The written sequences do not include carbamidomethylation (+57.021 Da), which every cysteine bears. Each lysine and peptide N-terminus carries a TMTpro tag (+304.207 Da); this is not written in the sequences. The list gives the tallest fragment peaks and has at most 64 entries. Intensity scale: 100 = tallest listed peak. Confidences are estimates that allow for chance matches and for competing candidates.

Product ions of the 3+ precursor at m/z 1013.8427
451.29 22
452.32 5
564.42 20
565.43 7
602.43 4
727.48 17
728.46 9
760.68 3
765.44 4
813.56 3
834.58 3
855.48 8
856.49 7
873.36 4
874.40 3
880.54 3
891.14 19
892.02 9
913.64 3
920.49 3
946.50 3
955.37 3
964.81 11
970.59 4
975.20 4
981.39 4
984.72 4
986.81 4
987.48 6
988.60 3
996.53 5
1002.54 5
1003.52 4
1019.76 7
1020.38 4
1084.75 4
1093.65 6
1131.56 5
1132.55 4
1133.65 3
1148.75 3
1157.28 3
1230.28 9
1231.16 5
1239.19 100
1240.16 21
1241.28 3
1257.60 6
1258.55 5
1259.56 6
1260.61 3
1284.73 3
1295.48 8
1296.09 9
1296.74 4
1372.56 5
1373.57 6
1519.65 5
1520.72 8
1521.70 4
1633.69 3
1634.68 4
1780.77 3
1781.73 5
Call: LLAYDDDFDFNFQEFQYLK, probability 90%
Molecular formula: C132[13C]14H205N25[15N]4O41; Theoretical neutral mass: 3038.5199 Da; Share of listed intensity explained: 39%; Bonds covered: 14 of 18; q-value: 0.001; Source protein: DBH-like monooxygenase protein 1 (MOXD1, Q6UVY6); Organism: Homo sapiens
Labelled peaks:
451.29 y_1+
564.42 y_2+
727.48 y_3+
855.48 y_4+
1002.54 y_5+
1131.56 y_6+
1259.56 y_7+
1520.72 y_9+
834.58 y_10++
602.43 b_3+
765.44 b_4+
880.54 b_5+
1257.60 b_8+
1372.56 b_9+
1519.65 b_10+
1633.69 b_11+
1780.77 b_12+
891.14 b_12++
452.32 y_1+ isotope
565.43 y_2+ isotope
728.46 y_3+ isotope
1003.52 y_5+ isotope
1132.55 y_6+ isotope
1258.55 b_8+ isotope
1260.61 y_7+ isotope
1521.70 y_9+ isotope

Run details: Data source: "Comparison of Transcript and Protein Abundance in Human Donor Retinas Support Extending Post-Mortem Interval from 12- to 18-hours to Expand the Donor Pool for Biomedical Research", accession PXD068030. Organism of origin: Homo sapiens. Protease used: trypsin. Spectra from Orbitrap Eclipse, fragmentation method CID. Fragment m/z values are accurate only to about 0.5.